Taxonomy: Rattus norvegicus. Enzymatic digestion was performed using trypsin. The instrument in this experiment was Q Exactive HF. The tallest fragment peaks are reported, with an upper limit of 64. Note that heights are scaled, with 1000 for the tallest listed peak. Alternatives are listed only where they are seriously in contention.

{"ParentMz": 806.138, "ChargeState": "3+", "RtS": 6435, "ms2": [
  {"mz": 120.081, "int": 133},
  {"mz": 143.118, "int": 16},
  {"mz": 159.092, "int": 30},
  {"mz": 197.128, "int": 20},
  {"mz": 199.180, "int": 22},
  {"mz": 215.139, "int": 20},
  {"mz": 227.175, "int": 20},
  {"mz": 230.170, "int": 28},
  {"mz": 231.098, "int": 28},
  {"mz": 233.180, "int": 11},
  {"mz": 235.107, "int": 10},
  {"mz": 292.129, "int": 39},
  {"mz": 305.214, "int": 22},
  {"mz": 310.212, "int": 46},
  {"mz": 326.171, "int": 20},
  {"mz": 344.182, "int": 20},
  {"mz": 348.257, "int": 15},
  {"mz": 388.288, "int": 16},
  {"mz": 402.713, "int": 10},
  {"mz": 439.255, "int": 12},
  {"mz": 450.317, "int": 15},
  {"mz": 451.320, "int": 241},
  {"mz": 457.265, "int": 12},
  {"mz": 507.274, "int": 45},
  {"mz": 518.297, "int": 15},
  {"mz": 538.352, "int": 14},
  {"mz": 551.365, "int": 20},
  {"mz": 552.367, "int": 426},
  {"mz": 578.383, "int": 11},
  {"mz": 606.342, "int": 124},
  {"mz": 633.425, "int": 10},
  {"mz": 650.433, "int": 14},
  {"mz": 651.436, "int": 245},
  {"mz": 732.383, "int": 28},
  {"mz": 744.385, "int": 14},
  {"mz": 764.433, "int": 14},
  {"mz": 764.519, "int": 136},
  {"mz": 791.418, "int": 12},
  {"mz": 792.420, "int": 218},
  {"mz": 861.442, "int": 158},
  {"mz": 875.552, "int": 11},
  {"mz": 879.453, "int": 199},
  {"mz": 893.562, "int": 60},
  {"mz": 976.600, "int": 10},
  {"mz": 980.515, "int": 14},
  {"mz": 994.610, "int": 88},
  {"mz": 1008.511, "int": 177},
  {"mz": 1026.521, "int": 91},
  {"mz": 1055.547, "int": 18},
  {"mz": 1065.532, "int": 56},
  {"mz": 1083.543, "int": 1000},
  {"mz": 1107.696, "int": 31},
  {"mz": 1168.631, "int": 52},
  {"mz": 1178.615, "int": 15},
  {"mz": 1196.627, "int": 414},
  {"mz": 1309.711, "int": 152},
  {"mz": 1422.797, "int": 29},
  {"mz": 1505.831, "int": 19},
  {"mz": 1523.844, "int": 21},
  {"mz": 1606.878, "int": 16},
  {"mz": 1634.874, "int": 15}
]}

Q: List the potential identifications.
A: [+304.2071]-SDVWSFGILLTELVTK[+304.2071]
How sure: secure

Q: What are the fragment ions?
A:
mz,ion
451.320,y_1+
552.367,y_2+
651.436,y_3+
764.519,y_4+
893.562,y_5+
994.610,y_6+
1107.696,y_7+
507.274,b_2+
606.342,b_3+
792.420,b_4+
879.453,b_5+
1026.521,b_6+
1083.543,b_7+
1196.627,b_8+
1309.711,b_9+
1422.797,b_10+
1523.844,b_11+
633.425,y_3-H2O+
875.552,y_5-H2O+
976.600,y_6-H2O+
861.442,b_5-H2O+
1008.511,b_6-H2O+
1065.532,b_7-H2O+
1178.615,b_8-H2O+
1505.831,b_11-H2O+
1634.874,b_12-H2O+
1055.547,a_7+
1168.631,a_8+
197.128,LT-H2O internal
199.180,IL-CO internal
215.139,LT internal
227.175,IL internal
231.098,TE internal
235.107,SF internal
292.129,SFG internal
326.171,LTE-H2O internal
344.182,LTE internal
457.265,LLTE internal
120.081,Imm-F
159.092,Imm-W
305.214,intact tag

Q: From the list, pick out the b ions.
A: b2, b3, b4, b5, b6, b7, b8, b9, b10 and b11.